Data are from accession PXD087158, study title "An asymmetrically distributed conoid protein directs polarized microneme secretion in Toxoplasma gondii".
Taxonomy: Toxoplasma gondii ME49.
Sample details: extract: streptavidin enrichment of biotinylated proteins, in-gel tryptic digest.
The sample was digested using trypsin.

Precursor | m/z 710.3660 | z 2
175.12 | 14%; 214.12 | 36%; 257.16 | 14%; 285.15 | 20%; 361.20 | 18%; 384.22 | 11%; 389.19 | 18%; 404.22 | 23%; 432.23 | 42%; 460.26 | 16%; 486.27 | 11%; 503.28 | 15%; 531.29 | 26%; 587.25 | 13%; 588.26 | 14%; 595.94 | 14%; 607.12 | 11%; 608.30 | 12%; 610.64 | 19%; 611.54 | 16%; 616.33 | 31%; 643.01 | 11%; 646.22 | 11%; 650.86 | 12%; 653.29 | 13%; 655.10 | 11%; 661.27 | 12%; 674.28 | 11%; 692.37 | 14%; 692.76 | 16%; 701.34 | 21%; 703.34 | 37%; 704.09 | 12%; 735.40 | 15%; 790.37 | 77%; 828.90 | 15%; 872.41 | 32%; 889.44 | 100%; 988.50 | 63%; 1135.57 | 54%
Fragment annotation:
mz,ion
175.12,y1 +R
404.22,y3 +QT
703.34,y6 +SPD
790.37,y7 +S
889.44,y8 +V
988.50,y9 +V
1135.57,y10 +F
214.12,b3 +AAA
285.15,b4 +A
432.23,b5 +F
531.29,b6 +V
872.41,y8-NH3
257.16,a4
Candidate: AAAAFVVSSPDQTR (prob. 99%)
Modified residues: none | Formula: C61H98N18O21 | Calculated monoisotopic mass: 1418.7154 Da | Error: +1.4 ppm | Bonds covered: 8 of 13 | Protein: CBS domain-containing protein (TGME49_239870, S8F4M7) | Residues: 636-649